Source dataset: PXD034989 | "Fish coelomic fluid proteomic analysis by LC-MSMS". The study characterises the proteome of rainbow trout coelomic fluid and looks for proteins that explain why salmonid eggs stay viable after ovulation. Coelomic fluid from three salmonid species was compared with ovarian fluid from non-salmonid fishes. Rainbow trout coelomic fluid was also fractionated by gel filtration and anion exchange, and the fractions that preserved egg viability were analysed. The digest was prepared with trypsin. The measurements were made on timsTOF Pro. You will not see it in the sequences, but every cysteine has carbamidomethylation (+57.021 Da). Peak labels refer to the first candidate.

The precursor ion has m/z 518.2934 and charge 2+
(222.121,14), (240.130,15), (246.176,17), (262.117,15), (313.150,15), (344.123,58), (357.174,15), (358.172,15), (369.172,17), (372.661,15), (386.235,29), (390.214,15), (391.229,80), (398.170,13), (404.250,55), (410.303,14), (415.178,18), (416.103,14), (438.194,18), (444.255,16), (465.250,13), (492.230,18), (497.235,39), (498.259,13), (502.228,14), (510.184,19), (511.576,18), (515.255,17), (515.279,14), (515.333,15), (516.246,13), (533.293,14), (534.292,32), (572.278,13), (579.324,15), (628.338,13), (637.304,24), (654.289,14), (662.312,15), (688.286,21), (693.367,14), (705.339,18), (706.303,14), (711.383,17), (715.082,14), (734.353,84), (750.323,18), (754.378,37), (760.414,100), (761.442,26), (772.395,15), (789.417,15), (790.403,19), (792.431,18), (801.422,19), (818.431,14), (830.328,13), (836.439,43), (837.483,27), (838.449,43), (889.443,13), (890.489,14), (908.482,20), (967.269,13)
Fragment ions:
* 246.176 = y2
* 386.235 = y4-H2O
* 390.214 = b3
* 404.250 = y4
* 515.279 = y5-H2O
* 533.293 = y5
* 760.414 = y7
* 772.395 = b7-H2O
* 790.403 = b7
Candidate: KFNIEGTVK, high, 98%
Calculated mass: 1034.5760 Da; Mass error: -3.7 ppm; Matched intensity: 19%; Backbone bonds with an ion: 5 of 8; Order taken from the database: K1-F2, G6-T7, V8-K9